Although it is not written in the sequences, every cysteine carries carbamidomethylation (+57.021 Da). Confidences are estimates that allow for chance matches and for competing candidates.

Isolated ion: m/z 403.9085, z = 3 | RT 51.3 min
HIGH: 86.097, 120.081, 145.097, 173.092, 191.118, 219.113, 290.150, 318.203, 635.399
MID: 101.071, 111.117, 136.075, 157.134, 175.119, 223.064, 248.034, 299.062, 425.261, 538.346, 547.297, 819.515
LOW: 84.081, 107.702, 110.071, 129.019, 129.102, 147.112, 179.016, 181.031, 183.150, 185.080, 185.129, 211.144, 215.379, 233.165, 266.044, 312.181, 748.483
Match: TAAFALPLLHR
Reliability: 98%
Next best: none found
Molecular formula: C57H92N16O13 | Error: +0.6 ppm | Bond coverage: 8 of 10 | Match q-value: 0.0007 | Protein match: RNA helicase (deaD, Q0RTL3) | Residues: 108-118 | Protein's organism: Frankia alni | Stretches of unproven order: T1-A2, A3-F4
Matched peaks:
- 635.399: y5
- 145.097: a2
- 120.081: imm. F
- 86.097: imm. L/I
- 173.092: b2
- 219.113: int. AF
- 318.203: y5 2+
- 290.150: int. AAF
- 191.118: int. AF-CO
- 175.119: y1
- 425.261: y3
- 819.515: y7
- 538.346: y4
- 157.134: int. AL-CO
- 183.150: int. LP-CO
- 110.071: imm. H
- 748.483: y6
- 312.181: y2
- 211.144: int. LP
- 185.129: int. AL

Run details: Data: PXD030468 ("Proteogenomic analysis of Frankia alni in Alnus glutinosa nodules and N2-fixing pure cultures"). Species sampled: Frankia alni. Pellets lysed in LDS buffer with bead-beating, short SDS-PAGE, single-band in-gel reduction, iodoacetamide alkylation and trypsin digestion. NanoLC C18 60 min gradient on a Q Exactive HF, Top20 data-dependent acquisition, spectral counting. Proteins were proteolysed with trypsin. Recorded on Q Exactive HF.